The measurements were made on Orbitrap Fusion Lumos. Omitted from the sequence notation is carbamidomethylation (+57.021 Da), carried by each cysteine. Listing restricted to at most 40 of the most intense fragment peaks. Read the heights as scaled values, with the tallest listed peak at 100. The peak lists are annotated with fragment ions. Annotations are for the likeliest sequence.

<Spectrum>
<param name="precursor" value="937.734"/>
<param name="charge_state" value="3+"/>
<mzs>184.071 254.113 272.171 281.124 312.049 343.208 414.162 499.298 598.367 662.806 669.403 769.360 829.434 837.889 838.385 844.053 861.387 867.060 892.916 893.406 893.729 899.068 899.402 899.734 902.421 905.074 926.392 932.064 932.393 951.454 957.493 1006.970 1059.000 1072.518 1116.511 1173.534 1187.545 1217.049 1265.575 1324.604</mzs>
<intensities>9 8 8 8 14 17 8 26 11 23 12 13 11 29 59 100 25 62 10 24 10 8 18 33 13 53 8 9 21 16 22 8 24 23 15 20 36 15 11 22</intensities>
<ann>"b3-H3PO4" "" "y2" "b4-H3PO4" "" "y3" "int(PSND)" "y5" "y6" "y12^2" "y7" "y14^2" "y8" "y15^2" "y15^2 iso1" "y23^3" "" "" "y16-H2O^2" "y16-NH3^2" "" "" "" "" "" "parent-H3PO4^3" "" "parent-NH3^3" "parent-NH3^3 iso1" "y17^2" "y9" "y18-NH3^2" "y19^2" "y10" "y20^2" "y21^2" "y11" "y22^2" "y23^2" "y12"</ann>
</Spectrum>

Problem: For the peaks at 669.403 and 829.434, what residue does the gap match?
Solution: They sit 160.031 apart, and that matches cysteine (C) with carbamidomethylation (residue mass 160.031).

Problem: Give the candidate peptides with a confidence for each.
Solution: GGS[Phospho]PSNDSQVQHNVHDDQCAVGVAPR
Match confidence: very strong